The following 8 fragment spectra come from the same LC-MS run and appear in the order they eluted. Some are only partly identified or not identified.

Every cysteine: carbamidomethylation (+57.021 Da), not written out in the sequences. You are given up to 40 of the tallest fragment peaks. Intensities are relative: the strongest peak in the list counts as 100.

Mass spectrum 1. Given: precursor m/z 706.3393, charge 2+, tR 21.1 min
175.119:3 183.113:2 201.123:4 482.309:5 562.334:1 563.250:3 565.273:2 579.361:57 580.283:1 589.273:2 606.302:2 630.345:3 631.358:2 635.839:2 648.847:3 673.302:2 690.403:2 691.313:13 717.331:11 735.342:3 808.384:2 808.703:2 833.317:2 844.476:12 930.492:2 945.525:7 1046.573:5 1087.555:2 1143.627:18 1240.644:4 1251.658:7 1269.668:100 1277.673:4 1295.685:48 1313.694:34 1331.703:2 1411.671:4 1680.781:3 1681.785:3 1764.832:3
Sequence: TS(ph)PTTHQPPPIR
Reliability: low, 60%
Other contenders: T(ph)SPTTHQPPPIR, low, 40%
These differ only in where the modification sits.
Fragment matches (first sequence):
175.12  y1
482.31  y4
579.36  y5
844.48  y7
945.53  y8
1046.57  y9
1143.63  y10
833.32  b7
562.33  y5-NH3
735.34  b7-H3PO4
1411.67  precursor
565.27  internal PTTHQ

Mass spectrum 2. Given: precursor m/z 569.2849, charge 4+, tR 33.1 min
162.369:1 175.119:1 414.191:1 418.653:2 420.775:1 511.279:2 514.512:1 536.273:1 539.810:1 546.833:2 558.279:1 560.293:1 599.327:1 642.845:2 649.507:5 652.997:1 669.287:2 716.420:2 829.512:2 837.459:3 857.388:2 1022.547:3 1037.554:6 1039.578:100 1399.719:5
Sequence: KDSGVASTEDSGSSHITAAAIAAK
Reliability: high, 90%
Mods: none; Mass error: -1.3 ppm; Share of listed intensity explained: 10%
Fragment matches:
716.42  y8
829.51  y9
599.33  y13^2
642.85  y14^2
1399.72  y15
558.28  b6
857.39  b9-H2O

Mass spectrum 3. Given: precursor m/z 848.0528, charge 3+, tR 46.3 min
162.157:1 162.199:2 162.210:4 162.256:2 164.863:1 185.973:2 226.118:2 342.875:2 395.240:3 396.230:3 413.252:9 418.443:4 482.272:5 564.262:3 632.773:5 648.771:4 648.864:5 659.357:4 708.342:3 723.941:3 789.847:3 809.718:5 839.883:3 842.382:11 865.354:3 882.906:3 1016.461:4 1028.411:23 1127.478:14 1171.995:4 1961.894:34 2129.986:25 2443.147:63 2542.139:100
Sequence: ANKVS(ph)PTSSGGVIHVYADDSNSEK
Reliability: moderate, 80%
Other contenders: ANKVSPT(ph)SSGGVIHVYADDSNSEK, very low, 5%
These differ only in where the modification sits.
Fragment matches (first sequence):
564.26  y5
865.35  y8
1028.41  y9
1127.48  y10
632.77  y11^2
882.91  y17^2
413.25  b4
708.34  b14^2
1016.46  y20-H3PO4^2
395.24  b4-H2O
396.23  b4-NH3
482.27  b5-H3PO4
659.36  b14-H3PO4^2
1961.89  b19-NH3
842.38  precursor-NH3^3
2542.14  precursor

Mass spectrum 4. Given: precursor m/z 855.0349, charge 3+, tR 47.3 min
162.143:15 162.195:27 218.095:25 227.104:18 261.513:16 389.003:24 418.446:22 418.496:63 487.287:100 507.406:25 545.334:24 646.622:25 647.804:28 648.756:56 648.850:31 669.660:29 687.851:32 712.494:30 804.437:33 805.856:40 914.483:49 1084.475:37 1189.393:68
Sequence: KQQEY(ph)DSDDPEAYGGEAIPDKK
Reliability: low, 40%
Other contenders: KQQEYDS(ph)DDPEAYGGEAIPDKK, very low, 20%
These differ only in where the modification sits.
Fragment matches (first sequence):
487.29  y4
914.48  y9
687.85  y13^2
1189.39  b9

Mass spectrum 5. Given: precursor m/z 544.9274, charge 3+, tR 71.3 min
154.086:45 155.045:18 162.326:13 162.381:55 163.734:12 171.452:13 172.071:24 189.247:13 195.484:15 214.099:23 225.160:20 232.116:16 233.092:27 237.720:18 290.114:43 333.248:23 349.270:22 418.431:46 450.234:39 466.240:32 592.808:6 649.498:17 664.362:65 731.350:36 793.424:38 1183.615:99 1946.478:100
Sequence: GNYDGPVHDVISMTK
Reliability: high, 90%
Mods: none; Mass error: -0.6 ppm; Share of listed intensity explained: 28%
Fragment matches:
466.24  y4
793.42  y7
1183.62  y11
731.35  y13^2
172.07  b2
155.05  b2-NH3

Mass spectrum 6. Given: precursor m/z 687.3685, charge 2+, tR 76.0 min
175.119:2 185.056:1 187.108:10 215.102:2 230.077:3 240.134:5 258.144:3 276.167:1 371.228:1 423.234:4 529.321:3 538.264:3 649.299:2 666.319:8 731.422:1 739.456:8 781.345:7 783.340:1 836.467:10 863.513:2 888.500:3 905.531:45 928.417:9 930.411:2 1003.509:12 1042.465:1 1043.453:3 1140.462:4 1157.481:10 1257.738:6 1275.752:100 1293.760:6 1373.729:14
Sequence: GSLIPS(ph)PLPTRR
Reliability: high, 90%
Mods: phosphorylation on S6; Mass error: -0.3 ppm; Share of listed intensity explained: 32%; From protein: Calcium-regulated heat-stable protein 1 (carhsp1, A0A6P6JY18); Position in protein: 47-58
Fragment matches:
175.12  y1
529.32  y4
739.46  y6
1003.51  y8
258.14  b3
371.23  b4
905.53  y8-H3PO4
240.13  b3-H2O
1373.73  precursor

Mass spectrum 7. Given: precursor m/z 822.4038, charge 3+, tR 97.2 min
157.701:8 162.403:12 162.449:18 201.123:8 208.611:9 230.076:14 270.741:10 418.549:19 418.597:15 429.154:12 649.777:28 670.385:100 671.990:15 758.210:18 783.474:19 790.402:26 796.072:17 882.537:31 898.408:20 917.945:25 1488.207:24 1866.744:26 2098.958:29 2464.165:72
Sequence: LSSESQHGGS(ph)PIHWVLPAGINAK
Reliability: very low, 35%
Other contenders: LSS(ph)ESQHGGSPIHWVLPAGINAK, very low, 10%; LSSES(ph)QHGGSPIHWVLPAGINAK, very low, 10%
These differ only in where the modification sits.
Fragment matches (first sequence):
670.39  y7
783.47  y8
882.54  y9
201.12  b2
898.41  b16^2

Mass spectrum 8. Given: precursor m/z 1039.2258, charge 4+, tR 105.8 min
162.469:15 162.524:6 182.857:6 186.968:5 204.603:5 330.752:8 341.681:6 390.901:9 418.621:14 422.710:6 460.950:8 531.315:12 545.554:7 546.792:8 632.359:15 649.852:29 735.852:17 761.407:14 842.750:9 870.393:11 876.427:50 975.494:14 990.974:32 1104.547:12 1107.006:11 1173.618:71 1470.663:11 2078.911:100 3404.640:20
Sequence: FKVQGEAVSNIPENTQT(ph)PTVPEESEEEEVDETGVEVK
Reliability: very low, 20%
Other contenders: FKVQGEAVSNIPENTQTPTVPEES(ph)EEEEVDETGVEVK, very low, 20%; FKVQGEAVSNIPENTQTPT(ph)VPEESEEEEVDETGVEVK, very low, 15%
These differ only in where the modification sits.
Fragment matches (first sequence):
531.32  y5
632.36  y6
761.41  y7
876.43  y8
975.49  y9
1104.55  y10
1173.62  b11
1107.01  y20-H2O^2

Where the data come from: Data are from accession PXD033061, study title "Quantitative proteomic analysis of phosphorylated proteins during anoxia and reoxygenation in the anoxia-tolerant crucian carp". The sample was obtained from Carassius carassius. The sample: material: brain; extract: phosphopeptides (TiO2 enrichment). Digestion: trypsin. Spectrometer: Q Exactive.